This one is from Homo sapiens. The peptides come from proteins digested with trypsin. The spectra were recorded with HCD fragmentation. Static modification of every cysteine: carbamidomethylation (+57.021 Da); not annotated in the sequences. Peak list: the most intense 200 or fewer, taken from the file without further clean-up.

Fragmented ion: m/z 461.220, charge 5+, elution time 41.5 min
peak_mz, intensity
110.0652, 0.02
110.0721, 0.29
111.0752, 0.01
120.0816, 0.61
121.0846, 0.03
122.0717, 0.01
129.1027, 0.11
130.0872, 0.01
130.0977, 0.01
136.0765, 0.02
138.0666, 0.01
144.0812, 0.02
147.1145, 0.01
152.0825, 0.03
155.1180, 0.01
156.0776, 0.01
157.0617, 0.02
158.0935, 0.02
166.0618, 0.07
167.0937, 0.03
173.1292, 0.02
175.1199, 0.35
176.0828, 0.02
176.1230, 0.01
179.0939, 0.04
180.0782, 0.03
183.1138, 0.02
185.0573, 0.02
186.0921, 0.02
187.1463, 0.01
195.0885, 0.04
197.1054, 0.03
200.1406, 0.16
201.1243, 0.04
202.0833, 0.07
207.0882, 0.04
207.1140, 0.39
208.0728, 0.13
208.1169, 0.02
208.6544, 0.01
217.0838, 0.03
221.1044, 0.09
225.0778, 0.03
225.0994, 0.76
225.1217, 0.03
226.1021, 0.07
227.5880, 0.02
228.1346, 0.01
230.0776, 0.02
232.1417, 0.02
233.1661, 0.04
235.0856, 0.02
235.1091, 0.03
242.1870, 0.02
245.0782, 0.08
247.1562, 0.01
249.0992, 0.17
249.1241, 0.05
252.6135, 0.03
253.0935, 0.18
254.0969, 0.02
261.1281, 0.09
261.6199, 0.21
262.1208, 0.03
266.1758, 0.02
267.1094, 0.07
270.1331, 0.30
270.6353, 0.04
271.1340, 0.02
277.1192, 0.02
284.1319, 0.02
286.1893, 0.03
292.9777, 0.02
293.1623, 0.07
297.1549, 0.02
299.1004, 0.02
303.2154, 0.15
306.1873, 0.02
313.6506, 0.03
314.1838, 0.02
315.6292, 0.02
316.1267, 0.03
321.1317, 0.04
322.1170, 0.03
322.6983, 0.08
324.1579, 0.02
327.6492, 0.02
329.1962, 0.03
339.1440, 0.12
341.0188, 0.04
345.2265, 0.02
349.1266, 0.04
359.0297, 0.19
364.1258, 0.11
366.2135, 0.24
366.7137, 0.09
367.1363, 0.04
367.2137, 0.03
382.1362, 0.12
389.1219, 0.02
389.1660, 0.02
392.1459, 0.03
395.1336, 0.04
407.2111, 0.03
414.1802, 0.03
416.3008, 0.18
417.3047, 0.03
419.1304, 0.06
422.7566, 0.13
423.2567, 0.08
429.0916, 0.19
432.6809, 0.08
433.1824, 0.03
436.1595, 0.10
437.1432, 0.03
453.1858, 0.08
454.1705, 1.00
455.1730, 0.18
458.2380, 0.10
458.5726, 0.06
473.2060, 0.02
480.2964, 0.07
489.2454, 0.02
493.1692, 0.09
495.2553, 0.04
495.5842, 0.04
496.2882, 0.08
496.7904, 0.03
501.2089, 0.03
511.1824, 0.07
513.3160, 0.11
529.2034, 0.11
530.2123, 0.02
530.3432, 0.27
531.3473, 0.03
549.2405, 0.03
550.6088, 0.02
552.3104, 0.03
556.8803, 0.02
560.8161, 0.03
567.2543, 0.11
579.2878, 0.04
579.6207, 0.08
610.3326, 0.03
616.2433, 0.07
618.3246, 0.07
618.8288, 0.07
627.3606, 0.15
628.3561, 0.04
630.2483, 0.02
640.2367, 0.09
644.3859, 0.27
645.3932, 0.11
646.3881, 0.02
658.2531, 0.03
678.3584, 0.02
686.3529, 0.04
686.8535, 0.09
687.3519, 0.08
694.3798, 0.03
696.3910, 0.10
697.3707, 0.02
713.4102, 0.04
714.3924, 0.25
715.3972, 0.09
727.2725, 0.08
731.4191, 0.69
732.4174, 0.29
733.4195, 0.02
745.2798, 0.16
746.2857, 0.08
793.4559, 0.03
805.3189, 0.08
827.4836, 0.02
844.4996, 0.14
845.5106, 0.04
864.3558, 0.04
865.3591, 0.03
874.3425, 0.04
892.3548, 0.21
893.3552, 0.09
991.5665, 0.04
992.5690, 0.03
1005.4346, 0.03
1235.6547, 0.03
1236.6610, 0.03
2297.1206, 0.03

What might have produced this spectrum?
SHNN(+0.98)LSFEHDEFLSNNLKR
Assignment confidence: 90%
Not ruled out: nothing close

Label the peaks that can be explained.
110.0721 immonium H; 111.0752 immonium H+i; 120.0816 immonium F; 121.0846 immonium F+i; 158.0935 y1-NH3; 173.1292 LS-CO internal; 175.1199 y1; 176.1230 y1+i; 183.1138 LS-H2O internal; 197.1054 a2; 200.1406 y3-NH3²⁺; 201.1243 LS internal; 202.0833 SN internal; 207.0882 b2-H2O; 207.1140 SF-CO internal; 208.1169 SF-CO internal+i; 208.6544 y3²⁺; 217.0838 DE-CO internal; 225.0994 b2; 226.1021 b2+i; 227.5880 b4²⁺; 228.1346 NL internal; 230.0776 NN(+0.98) internal; 235.1091 SF internal; 242.1870 LK internal; 245.0782 DE internal; 249.0992 EH-H2O internal; 249.1241 FE-CO internal; 253.0935 HD internal; 254.0969 HD internal+i; 267.1094 EH internal; 277.1192 FE internal; 284.1319 b5²⁺; 286.1893 y2-NH3; 303.2154 y2; 314.1838 y5-NH3²⁺; 316.1267 SNN internal; 321.1317 b3-H2O; 322.1170 b3-NH3; 322.6983 y5²⁺; 327.6492 b6²⁺; 339.1440 b3; 364.1258 EHD-H2O internal; 366.2135 y6²⁺; 366.7137 y6²⁺+i; 367.1363 HNN(+0.98) internal; 367.2137 y6²⁺+2i; 382.1362 EHD internal; 392.1459 DEF internal; 414.1802 FEH internal; 416.3008 y3; 417.3047 y3+i; 422.7566 y7²⁺; 423.2567 y7²⁺+i; 436.1595 b4-H2O; 437.1432 b4-NH3; 454.1705 b4; 455.1730 b4+i; 458.2380 y11³⁺; 458.5726 y11³⁺+i; 496.2882 y8²⁺; 496.7904 y8²⁺+i; 501.2089 SFEH internal; 511.1824 EHDE internal; 513.3160 y4-NH3; 529.2034 FEHD internal; 530.3432 y4; 531.3473 y4+i; 549.2405 b5-H2O; 560.8161 y9²⁺; 567.2543 b5; 579.2878 y14³⁺; 579.6207 y14³⁺+i; 618.3246 y10²⁺; 618.8288 y10²⁺+i; 627.3606 y5-NH3; 644.3859 y5; 645.3932 y5+i; 686.8535 y11²⁺; 687.3519 y11²⁺+i; 713.4102 y6-H2O; 714.3924 y6-NH3; 715.3972 y6-NH3+i; 731.4191 y6; 732.4174 y6+i; 733.4195 y6+2i; 827.4836 y7-NH3; 844.4996 y7; 845.5106 y7+i; 991.5665 y8; 992.5690 y8+i; 1235.6547 y10; 1236.6610 y10+i

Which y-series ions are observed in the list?
y1, y2, y3, y4, y5, y6, y7, y8, y9, y10, y11 and y14.